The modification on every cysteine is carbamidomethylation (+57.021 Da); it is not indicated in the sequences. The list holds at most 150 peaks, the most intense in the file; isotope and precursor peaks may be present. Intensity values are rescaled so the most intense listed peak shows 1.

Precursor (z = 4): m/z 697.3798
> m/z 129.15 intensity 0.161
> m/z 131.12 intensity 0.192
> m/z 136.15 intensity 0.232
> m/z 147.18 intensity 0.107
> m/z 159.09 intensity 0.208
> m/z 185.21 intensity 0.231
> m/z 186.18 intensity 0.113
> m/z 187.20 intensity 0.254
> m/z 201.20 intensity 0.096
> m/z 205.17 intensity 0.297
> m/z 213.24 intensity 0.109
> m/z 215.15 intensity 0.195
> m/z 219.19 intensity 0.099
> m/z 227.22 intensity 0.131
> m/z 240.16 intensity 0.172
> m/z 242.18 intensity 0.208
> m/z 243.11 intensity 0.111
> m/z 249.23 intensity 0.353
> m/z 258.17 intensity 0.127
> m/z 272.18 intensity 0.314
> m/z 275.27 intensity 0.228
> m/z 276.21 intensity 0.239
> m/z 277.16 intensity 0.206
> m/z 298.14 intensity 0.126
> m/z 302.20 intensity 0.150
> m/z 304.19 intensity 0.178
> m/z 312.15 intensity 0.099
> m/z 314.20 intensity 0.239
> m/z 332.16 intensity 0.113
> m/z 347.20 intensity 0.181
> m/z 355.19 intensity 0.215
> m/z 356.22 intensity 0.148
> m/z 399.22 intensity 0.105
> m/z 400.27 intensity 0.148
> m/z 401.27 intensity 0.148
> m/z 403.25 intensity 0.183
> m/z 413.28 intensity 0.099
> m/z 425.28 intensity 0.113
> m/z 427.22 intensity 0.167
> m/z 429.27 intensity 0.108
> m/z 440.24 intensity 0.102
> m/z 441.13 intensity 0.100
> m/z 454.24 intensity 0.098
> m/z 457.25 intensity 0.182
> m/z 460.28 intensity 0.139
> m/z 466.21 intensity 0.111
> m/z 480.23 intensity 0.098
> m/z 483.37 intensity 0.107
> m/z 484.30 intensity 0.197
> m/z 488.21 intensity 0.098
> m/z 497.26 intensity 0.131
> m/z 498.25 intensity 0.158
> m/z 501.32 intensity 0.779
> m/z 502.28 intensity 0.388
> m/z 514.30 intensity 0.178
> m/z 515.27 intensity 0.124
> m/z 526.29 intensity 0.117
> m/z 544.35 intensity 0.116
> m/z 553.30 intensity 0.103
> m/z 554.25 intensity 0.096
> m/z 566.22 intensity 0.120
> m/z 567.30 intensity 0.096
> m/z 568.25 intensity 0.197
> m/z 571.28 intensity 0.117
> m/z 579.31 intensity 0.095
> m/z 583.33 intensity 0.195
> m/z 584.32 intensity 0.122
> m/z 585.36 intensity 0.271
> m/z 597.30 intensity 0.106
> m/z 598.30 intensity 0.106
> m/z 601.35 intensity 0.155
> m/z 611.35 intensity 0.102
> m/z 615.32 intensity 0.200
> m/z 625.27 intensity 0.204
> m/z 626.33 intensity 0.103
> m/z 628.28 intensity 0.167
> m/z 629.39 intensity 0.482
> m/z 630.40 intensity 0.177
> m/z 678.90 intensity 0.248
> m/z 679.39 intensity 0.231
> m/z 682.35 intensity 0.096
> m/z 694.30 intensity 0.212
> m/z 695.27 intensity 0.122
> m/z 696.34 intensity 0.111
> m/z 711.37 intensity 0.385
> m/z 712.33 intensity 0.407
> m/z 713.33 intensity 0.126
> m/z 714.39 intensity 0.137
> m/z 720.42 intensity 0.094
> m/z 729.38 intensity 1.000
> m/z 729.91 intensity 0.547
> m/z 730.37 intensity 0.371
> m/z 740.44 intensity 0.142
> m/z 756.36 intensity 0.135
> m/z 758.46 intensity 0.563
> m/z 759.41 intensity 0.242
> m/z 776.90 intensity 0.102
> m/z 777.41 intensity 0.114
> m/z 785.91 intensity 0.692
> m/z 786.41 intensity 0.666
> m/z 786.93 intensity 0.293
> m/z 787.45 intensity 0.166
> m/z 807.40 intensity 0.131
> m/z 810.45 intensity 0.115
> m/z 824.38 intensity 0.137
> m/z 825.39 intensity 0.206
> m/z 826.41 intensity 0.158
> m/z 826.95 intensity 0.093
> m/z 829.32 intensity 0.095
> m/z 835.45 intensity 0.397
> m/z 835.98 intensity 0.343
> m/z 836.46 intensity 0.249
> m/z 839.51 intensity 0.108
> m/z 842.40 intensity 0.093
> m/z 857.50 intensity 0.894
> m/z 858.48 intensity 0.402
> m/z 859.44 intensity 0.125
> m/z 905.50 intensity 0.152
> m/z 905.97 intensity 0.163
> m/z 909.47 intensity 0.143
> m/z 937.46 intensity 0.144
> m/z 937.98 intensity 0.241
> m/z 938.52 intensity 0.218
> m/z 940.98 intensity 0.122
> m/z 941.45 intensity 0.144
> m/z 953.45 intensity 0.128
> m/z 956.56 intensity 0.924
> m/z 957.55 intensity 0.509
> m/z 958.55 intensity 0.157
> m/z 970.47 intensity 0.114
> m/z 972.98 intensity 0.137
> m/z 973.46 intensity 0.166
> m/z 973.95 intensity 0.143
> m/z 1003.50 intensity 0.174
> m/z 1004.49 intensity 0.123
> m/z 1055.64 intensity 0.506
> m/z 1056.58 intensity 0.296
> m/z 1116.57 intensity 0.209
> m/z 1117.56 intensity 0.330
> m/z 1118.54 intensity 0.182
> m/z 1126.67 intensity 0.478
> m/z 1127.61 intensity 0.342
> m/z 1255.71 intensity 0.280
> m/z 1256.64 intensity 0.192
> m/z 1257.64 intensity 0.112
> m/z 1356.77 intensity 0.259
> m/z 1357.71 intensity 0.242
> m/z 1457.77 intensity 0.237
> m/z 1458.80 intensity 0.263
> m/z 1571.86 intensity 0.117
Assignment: SALQNAGSIAGM[Oxidation]VLTTEAVVVEKPEKK [0.99]
PTMs: oxidation on M12 | Formula: C120H208N32O41S | Intensity explained: 46% | Bond coverage: 22 of 26 | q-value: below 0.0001 | Protein match: Chaperonin GroEL 1 (groEL1, Q119S1) | Protein positions: 502-528 | Taxon: Trichodesmium erythraeum | Neutral mass: 2785.490 Da
Interpreted peaks:
y1: 147.18
y2: 275.27
y4: 501.32
y5: 629.39
y6: 758.46
y7: 857.50
y8: 956.56
y9: 1055.64
y10: 1126.67
y11: 1255.71
y12: 1356.77
y13: 1457.77
y13++: 729.91
y14++: 785.91
y15++: 835.45
y17++: 937.46
y18++: 972.98
b2: 159.09
b3: 272.18
b4: 400.27
b5: 514.30
b6: 585.36
b9: 842.40
b11: 970.47
b12: 1117.56
y1-H2O: 129.15
y4-NH3: 484.30
y5-H2O: 611.35
y6-H2O: 740.44
y8-H2O: 938.52
b5-NH3: 497.26
b6-NH3: 568.25
b8-H2O: 711.37
b8-NH3: 712.33
b9-NH3: 825.39
b11-NH3: 953.45
a2: 131.12
y7-H2O or y24+++: 839.51
y5 iso1: 630.40
b8-NH3 iso1: 713.33
y6 iso1: 759.41
y7 iso1: 858.48
y8 iso1: 957.55
y9 iso1: 1056.58
b12 iso1: 1118.54
y10 iso1: 1127.61
y12 iso1: 1357.71
y13 iso1: 1458.80

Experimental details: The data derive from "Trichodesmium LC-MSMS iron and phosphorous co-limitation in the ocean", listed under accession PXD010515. Sampled organism(s): Trichodesmium erythraeum IMS101. Sample conditions: strain: IMS101. Digestion was done with trypsin. The instrument was Orbitrap Fusion. MS2 resolution: low (0.5 m/z tolerance).